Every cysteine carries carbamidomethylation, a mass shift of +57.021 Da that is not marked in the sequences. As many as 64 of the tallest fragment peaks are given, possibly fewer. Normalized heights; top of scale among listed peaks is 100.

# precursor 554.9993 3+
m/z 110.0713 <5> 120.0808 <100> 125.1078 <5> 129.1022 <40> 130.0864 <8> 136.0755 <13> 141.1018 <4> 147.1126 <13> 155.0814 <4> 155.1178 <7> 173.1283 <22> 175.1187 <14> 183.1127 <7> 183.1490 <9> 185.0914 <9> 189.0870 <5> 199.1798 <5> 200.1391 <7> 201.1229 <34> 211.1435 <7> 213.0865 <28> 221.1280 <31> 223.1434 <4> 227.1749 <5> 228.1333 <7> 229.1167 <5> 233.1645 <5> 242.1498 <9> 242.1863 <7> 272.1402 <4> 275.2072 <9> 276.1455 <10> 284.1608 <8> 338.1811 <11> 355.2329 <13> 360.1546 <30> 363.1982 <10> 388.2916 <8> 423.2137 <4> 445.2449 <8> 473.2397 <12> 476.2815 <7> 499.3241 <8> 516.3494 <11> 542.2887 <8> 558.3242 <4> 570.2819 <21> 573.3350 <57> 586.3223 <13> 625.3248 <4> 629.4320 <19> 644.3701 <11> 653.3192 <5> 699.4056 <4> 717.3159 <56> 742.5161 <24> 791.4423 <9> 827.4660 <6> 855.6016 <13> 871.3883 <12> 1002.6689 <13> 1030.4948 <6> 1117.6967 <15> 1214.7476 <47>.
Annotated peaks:
147.1126 y1
275.2072 y2
388.2916 y3
516.3494 y4
629.4320 y5
742.5161 y6
855.6016 y7
129.1022 y1-H2O
130.0864 y1-NH3
499.3241 y4-NH3
355.2329 LIQ internal
360.1546 FPD internal
120.0808 F immonium
136.0755 Y immonium
Top candidate: LATFPDYLLIQLKK
P(correct): 0.99
Not ruled out: none in contention
Chemical formula: C81H131N17O20
Calculated mass: 1661.9756 Da
Precursor error: +0.3 ppm
Explained intensity: 34%
Cleavages seen: 7 of 13
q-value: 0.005
Protein: Ubiquitin carboxyl-terminal hydrolase (LOC113501723, A0A7E5WEZ2)
Protein's organism: Trichoplusia ni
Neutral mass: 1661.976 Da
Stretches of unproven order: L1-Y7

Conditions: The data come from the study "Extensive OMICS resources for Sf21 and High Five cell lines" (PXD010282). Organisms in this study: Spodoptera frugiperda and Trichoplusia ni. Recorded for this sample: strain: Sf21; material: cells; extract: tryptic peptides, high pH reversed-phase prefractionated; method: MaxQuant Andromeda peak list, HCD FTMS. enzyme=trypsin. Fragment m/z values are singly charged equivalents where a charge could be assigned, and as recorded otherwise.